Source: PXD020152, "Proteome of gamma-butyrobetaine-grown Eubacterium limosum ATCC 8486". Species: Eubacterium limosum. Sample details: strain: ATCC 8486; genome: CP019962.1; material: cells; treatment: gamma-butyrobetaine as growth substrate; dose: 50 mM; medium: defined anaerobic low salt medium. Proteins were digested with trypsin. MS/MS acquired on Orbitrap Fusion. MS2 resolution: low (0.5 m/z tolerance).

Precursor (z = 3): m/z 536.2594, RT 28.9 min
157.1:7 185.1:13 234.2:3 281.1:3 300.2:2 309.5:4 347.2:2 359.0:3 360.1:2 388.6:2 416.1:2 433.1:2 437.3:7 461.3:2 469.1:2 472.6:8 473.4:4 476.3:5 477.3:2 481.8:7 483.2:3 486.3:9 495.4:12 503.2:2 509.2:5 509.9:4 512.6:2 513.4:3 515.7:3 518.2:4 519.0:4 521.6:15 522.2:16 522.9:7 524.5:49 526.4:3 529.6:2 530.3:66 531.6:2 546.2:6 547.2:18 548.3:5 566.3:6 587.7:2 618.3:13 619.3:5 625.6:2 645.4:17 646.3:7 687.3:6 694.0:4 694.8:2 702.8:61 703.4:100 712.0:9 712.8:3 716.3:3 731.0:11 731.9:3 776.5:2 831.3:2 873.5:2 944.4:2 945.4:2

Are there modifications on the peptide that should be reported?
No modification to report.

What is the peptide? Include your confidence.
AIDDMVADGTAAEISK, probability 0.99

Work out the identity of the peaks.
  702.8 y14-H2O²⁺
  547.2 y5
  645.4 b6 or y13-H2O²⁺
  521.6 b11-H2O²⁺
  618.3 y6
  185.1 b2
  495.4 b10²⁺
  731.0 b15²⁺
  712.0 y14²⁺
  486.3 b10-H2O²⁺
  481.8 y10²⁺
  157.1 a2
  566.3 b12²⁺
  546.2 b5
  687.3 b14²⁺
  619.3 y6 13C
  476.3 y4
  548.3 y5 13C
  518.2 a5
  234.2 y2
  716.3 b7
  944.4 y10-H2O
  776.5 y8
  347.2 y3
  831.3 b8
  477.3 y4 13C
  945.4 y10-H2O 13C

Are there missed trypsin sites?
No.

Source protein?
Amino acid ABC transporter substrate-binding protein (B2M23_01920, A0AAC9QRM3), residues 244 to 259; the same sequence is also encoded elsewhere (other genes: 2).

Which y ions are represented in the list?
y2, y3, y4, y5, y6, y8, y10 and y14.